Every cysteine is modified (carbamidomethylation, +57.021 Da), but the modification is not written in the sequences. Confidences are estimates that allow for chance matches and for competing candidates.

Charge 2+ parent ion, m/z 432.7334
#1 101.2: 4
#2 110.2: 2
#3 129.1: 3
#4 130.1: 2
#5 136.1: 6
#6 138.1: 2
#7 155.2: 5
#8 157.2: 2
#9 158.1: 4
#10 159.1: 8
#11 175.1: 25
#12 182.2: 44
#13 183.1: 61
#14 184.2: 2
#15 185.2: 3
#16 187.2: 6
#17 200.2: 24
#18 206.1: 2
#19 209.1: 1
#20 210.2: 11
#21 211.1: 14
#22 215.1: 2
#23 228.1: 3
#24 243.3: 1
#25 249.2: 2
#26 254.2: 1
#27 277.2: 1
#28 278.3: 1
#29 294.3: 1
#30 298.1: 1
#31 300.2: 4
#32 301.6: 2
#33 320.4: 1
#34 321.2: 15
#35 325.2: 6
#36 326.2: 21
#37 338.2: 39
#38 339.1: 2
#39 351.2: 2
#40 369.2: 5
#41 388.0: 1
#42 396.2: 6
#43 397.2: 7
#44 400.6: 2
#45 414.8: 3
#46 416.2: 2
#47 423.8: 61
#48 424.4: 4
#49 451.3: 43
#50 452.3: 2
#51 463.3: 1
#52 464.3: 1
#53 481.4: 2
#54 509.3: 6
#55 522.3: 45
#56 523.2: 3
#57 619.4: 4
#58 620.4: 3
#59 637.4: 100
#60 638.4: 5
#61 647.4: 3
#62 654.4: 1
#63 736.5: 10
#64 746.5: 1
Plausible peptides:
1. QVDALYR | firm
Modifications: none; Calculated monoisotopic mass: 863.4501 Da; Explained intensity: 71%; Cleavages seen: 6 of 6; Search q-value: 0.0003; Precursor neutral mass: 863.452 Da; Residues whose order the peaks leave open: none
Interpreted peaks: a1 (101.2), Imm-Y (136.1), y1-H2O (157.2), y1-NH3 (158.1), y1 (175.1), a2 (200.2), b2-H2O (210.2), b2-NH3 (211.1), b2 (228.1), y2-NH3 (321.2), b3-H2O (325.2), b3-NH3 (326.2), y2 (338.2), b4-H2O (396.2), b4-NH3 (397.2), prec-H2O²⁺ (423.8), y3 (451.3), y3 13C (452.3), b5-H2O (509.3), y4 (522.3), y4 13C (523.2), y5-H2O (619.4), y5 (637.4), y5 13C (638.4), y6 (736.5)

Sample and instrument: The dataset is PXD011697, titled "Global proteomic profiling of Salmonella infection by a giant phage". Sample species: Salmonella phage SPN3US. Sample details: material: cells; medium: M9CA medium with glucose. Proteins were cut into peptides with trypsin. The instrument in this experiment was Orbitrap Fusion Lumos. Fragment m/z values are accurate only to about 0.5.